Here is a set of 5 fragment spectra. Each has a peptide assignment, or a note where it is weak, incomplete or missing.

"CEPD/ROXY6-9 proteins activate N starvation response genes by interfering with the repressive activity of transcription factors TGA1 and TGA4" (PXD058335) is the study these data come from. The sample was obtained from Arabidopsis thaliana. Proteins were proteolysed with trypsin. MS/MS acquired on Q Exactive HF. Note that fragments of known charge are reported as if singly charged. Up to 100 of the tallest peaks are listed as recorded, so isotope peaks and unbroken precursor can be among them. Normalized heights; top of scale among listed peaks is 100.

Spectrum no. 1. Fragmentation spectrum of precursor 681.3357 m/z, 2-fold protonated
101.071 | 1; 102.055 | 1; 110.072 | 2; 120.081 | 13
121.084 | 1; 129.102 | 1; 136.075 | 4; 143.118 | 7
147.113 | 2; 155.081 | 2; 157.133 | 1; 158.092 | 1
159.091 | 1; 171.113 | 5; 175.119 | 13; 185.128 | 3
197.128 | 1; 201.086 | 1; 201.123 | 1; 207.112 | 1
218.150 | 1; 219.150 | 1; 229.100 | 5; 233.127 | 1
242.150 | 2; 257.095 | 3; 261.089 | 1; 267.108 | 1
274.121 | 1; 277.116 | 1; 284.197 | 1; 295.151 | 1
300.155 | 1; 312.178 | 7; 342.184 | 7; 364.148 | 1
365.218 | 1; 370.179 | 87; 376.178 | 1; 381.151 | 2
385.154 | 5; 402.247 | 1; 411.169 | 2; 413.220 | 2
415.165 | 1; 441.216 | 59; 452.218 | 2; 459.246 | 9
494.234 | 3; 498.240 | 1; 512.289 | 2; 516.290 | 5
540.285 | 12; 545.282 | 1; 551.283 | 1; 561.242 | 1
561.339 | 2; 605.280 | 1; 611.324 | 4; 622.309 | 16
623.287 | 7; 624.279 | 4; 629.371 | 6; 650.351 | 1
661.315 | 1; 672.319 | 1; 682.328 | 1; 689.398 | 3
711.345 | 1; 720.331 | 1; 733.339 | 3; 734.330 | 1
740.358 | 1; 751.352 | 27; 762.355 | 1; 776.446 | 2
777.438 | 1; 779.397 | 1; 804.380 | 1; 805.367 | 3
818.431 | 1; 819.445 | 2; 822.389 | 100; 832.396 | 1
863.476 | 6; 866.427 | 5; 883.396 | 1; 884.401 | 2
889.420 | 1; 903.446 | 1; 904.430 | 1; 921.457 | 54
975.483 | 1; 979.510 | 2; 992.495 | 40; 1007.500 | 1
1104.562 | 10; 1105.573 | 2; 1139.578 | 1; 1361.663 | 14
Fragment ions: y6 822.389; b3 370.179; b4 441.216; y7 921.457; y8 992.495; y5 751.352; y4 622.309; parent 1361.663; y1 175.119; immonium F 120.081; b5 540.285; y3 459.246; int(AV-CO) 143.118; y2 312.178; a3 342.184; int(AV) 171.113; a2 229.100; immonium Y 136.075; b6 611.324; b2 257.095; int(LA) 185.128; y6-NH3 805.367; y5-H2O 733.339; int(AVA) 242.150; a5 512.289; a4 413.220; immonium H 110.072; y2-NH3 295.151; int(LA-CO) 157.133; y6-H2O 804.380; b7 740.358; int(VAE) 300.155; y7-NH3 904.430; immonium F isotope 121.084; y5++ 376.178; y5-NH3 734.330; int(AE) 201.086; immonium E 102.055; y4-NH3 605.280; int(AEY) 364.148; y7-H2O 903.446; int(LAV) 284.197; y1-NH3 158.092
Potential peptides: {"C(pyrocam)LLAVAEYFHR": "favoured, 75%"}

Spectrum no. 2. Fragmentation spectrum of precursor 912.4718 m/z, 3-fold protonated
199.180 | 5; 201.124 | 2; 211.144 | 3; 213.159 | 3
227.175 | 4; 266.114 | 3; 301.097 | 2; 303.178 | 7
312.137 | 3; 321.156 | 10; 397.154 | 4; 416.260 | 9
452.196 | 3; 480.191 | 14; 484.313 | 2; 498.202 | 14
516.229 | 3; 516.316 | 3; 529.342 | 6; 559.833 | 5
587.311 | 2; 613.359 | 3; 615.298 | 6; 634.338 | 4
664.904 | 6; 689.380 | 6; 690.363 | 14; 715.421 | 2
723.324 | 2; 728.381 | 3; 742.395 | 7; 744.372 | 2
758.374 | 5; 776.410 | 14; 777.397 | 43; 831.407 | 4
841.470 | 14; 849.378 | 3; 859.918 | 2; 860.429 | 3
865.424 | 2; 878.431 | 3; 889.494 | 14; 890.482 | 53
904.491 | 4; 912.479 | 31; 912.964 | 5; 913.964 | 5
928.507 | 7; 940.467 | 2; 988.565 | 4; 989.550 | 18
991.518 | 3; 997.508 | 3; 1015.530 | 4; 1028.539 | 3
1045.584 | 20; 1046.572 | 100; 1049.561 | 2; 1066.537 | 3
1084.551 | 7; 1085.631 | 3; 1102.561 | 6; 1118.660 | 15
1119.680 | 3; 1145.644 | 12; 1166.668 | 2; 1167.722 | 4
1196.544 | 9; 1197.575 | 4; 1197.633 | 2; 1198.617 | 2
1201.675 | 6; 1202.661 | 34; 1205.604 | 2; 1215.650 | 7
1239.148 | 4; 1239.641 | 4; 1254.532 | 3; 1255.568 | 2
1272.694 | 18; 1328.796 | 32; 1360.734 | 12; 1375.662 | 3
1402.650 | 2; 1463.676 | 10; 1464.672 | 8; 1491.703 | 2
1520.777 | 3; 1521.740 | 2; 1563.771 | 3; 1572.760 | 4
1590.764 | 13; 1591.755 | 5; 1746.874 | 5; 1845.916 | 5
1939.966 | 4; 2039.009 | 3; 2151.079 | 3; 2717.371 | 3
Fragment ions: -
Potential peptides: unassigned

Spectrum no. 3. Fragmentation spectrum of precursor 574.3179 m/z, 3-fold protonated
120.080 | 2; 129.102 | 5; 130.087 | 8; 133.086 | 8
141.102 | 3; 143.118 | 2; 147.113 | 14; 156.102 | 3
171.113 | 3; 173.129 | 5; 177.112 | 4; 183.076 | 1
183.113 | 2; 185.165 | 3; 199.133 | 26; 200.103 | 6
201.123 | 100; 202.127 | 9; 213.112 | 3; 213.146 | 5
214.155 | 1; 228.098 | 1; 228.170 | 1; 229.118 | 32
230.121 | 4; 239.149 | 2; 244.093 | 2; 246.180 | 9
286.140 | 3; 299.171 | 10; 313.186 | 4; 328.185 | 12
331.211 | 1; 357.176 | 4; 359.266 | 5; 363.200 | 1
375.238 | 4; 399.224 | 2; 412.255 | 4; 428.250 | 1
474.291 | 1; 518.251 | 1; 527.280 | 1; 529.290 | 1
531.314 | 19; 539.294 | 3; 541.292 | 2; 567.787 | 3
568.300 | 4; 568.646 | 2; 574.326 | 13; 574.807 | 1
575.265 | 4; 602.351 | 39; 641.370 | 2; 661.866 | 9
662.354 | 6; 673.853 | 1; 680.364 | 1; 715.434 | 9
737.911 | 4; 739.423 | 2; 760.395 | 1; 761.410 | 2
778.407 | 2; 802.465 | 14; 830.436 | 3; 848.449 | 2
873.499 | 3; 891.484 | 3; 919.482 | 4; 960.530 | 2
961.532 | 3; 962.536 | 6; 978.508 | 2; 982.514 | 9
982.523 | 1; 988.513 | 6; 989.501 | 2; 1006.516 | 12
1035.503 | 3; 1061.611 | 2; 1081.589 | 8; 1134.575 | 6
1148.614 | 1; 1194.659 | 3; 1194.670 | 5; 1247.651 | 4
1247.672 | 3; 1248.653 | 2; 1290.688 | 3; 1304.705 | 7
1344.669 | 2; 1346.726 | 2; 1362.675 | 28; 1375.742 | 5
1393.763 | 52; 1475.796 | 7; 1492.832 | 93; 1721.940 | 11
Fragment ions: -
Potential peptides: no peptide assigned

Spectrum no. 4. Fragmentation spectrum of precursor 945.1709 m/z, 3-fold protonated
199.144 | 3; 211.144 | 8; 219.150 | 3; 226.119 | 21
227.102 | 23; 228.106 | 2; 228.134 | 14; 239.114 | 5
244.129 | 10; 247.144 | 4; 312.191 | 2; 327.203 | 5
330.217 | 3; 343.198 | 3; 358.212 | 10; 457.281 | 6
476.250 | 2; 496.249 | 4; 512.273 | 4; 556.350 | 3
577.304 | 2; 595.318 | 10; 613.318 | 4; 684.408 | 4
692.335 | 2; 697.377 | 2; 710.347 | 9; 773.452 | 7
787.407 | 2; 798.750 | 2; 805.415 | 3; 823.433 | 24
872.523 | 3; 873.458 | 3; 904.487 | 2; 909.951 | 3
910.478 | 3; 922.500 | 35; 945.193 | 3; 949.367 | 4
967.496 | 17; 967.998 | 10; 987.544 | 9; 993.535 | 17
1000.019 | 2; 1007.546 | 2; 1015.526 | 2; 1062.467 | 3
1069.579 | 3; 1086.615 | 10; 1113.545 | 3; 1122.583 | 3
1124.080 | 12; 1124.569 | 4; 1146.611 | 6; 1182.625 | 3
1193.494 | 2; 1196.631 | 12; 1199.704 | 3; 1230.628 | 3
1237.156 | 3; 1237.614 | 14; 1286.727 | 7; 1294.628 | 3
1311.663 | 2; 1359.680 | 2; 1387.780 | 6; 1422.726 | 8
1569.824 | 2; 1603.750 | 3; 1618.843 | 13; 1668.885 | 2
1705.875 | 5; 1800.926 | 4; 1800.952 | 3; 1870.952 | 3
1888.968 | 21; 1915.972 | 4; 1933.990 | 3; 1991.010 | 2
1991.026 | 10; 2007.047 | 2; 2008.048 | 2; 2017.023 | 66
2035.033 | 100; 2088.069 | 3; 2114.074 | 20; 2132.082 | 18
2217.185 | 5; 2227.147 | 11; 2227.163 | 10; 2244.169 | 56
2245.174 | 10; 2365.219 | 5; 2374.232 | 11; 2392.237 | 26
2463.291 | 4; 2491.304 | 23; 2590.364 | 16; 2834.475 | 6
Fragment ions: b20 2035.033; b20-H2O 2017.023; b9 922.500; b23 2392.237; b8 823.433; b24 2491.304; y2-NH3 227.102; y2-H2O 226.119; b21-H2O 2114.074; b21 2132.082; b19++ 967.496; b10 993.535; b25 2590.364; b12 1237.614; int(VQ) 228.134; b16 1618.843; b23++ 1196.631; b23-H2O 2374.232; int(PLF) 358.212; b19++ isotope 967.998; b6 595.318; y2 244.129; b22-H2O 2227.163; b7 710.347; b14 1422.726; int(PL) 211.144; int(PLFV) 457.281; b17 1705.875; b2 239.114; int(VVQ) 327.203; b5 496.249; int(FV) 247.144; int(PVSLD) 512.273; b19-H2O 1915.972; int(PLFVVQ) 684.408; int(PVSLDT) 613.318; b24-H2O++ 1237.156; b8-H2O 805.415; y3 343.198; int(VV) 199.144; int(FV-CO) 219.150; b13 1294.628; b19 1933.990; int(PLFVV) 556.350; b18-H2O 1800.952; b11 1122.583; b9-H2O 904.487; b6-H2O 577.304; a20 2007.047; int(TPL) 312.191; y2-NH3 isotope 228.106; a20 isotope 2008.048; b7-H2O 692.335
Potential peptides: {"HTGTVVDIVAEDGKPVSLDTPLFVVQP": "secure, 99%"}
PTMs: none | Molecular formula: C128H205N31O41 | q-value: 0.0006 | Order not fixed by the main ion series: H1-T2, G3-V5, P15-V16, L18-D19, L22-F23, Q26-P27

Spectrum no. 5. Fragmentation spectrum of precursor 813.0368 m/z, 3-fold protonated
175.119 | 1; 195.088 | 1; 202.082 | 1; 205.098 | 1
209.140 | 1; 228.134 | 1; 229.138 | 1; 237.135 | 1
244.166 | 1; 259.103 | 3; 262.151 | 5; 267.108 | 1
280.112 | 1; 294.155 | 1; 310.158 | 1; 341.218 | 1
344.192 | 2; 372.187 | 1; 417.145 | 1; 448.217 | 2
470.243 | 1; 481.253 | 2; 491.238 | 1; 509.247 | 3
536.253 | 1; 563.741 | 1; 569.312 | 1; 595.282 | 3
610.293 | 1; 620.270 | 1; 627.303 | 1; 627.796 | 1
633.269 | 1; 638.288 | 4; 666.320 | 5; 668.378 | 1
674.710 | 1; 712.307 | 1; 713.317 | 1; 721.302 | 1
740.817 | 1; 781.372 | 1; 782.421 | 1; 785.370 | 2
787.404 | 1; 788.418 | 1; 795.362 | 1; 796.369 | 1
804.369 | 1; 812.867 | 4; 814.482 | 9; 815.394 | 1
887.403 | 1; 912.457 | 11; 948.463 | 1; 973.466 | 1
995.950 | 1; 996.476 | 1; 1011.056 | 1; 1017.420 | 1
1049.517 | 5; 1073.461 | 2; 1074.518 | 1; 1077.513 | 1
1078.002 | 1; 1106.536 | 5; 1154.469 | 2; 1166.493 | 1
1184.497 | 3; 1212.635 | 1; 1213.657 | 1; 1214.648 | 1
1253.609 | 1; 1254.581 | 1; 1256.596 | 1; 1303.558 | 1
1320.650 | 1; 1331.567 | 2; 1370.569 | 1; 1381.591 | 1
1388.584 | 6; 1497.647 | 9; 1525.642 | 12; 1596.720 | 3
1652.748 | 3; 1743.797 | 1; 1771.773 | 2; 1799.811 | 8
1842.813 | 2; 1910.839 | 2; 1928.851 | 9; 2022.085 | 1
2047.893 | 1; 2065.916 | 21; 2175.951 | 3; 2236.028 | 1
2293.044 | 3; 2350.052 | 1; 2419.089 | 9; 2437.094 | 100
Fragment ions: parent 2437.094; y18 2065.916; b15 1525.642; y8 912.457; a15 1497.647; y17 1928.851; y16 1799.811; b14 1388.584; y9 1049.517; y10 1106.536; y6 666.320; y2 262.151; b7 638.288; b6 509.247; y21 2293.044; y15 1652.748; b12 1184.497; b21 2175.951; b4 259.103; y5 595.282; b17 1771.773; a5 344.192; b18 1842.813; y17-H2O 1910.839; y4 448.217; b13 1331.567; a6 481.253; int(GGI) 228.134; y18-H2O 2047.893; y22 2350.052; y1 175.119; y11++ 627.303; int(HE) 267.108; y11 1253.609; b5 372.187; int(GH) 195.088; y7-NH3 796.369; a7 610.293; int(HV-CO) 209.140; int(HV) 237.135; a17 1743.797; int(GGI) isotope 229.138; int(GHV) 294.155; b12-H2O 1166.493; y20 2236.028; b14-H2O 1370.569; int(FG) 205.098; b3 202.082; b6-H2O 491.238
Potential peptides: {"SGGGIHEFSD(-h2o)SQFGHVFAFGESR": "favoured, 70%", "SGGGIHEFS(-h2o)DSQFGHVFAFGESR": "outside chance, 10%", "SGGGIHEFSDS(-h2o)QFGHVFAFGESR": "outside chance, 10%"}